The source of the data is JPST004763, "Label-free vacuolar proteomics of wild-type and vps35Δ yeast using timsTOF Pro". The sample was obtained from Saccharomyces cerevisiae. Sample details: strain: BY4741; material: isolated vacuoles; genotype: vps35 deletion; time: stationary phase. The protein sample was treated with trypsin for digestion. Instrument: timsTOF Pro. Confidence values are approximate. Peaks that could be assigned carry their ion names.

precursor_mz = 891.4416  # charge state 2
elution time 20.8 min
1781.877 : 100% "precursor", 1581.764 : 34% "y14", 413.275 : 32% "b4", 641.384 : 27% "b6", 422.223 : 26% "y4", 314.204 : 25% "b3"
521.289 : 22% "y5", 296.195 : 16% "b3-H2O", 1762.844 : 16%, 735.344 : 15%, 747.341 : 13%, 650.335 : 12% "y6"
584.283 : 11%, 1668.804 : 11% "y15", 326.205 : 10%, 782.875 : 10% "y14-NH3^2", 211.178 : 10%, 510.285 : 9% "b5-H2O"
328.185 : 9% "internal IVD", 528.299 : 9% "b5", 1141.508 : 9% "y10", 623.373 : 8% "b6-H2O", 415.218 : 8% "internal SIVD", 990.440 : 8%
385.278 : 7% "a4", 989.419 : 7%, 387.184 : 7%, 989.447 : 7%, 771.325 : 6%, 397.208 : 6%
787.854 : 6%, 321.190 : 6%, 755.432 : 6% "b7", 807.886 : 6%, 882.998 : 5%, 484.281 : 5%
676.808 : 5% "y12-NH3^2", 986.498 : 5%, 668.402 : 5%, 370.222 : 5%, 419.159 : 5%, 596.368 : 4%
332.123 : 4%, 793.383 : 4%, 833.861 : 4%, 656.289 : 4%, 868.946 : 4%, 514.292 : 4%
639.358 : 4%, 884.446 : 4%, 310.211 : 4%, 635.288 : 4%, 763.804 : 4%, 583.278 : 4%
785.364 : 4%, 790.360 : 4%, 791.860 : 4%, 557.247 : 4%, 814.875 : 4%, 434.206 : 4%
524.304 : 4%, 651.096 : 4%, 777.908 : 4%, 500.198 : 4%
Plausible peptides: {"ISIVDLNDDFEVTSSK": "99%"}
Mods: none
Molecular formula: C77H124N18O30
Calculated mass: 1780.8731 Da
Mass error: -2.5 ppm
Intensity explained: 60%
From protein: Bud site selection protein RAX2 (RAX2, Q12465)
Position in protein: 661-676
Neutral mass: 1780.869 Da
Residues whose order the peaks leave open: D8-F10, T13-K16